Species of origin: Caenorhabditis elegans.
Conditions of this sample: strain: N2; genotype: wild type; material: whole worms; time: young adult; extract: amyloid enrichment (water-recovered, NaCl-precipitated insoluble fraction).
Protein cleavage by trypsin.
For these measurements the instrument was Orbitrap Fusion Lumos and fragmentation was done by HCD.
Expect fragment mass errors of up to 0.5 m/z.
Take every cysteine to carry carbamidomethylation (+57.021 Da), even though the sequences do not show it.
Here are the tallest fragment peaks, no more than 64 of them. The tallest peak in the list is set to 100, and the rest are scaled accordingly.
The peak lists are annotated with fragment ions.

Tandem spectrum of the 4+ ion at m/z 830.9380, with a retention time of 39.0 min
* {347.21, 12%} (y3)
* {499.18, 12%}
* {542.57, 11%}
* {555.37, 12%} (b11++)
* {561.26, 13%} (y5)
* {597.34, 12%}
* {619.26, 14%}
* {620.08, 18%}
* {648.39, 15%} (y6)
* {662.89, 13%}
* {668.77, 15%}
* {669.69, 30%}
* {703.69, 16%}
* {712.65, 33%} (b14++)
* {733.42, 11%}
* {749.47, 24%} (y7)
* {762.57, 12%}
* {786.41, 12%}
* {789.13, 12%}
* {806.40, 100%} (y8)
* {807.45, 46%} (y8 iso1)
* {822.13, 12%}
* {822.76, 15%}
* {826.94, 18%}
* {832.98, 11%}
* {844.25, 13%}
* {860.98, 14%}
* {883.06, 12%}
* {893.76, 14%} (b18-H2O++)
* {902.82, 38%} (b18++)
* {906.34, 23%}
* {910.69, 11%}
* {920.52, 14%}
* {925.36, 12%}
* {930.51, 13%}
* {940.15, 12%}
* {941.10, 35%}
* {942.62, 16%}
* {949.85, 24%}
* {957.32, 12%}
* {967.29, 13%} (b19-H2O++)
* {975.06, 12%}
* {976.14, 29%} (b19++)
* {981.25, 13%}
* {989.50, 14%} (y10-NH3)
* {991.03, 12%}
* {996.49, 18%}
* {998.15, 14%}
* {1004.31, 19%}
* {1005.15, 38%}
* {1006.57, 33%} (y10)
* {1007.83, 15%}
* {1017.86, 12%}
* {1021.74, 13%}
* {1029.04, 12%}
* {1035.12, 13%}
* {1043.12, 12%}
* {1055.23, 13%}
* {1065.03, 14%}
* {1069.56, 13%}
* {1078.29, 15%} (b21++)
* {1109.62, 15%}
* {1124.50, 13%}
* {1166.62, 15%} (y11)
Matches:
* KGAIKLNASLIQVSPPDAFGFCSLGTSVDTAR, confident, 99%
PTMs: only the fixed ones
Precursor error: -0.2 ppm
Share of listed intensity explained: 37%
Backbone bonds with an ion: 11 of 31
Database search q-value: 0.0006
Protein match: Acetyl-CoA hydrolase (acer-1, Q18599)
Position in protein: 142-173
Protein's organism: Caenorhabditis elegans
Precursor neutral mass: 3319.723 Da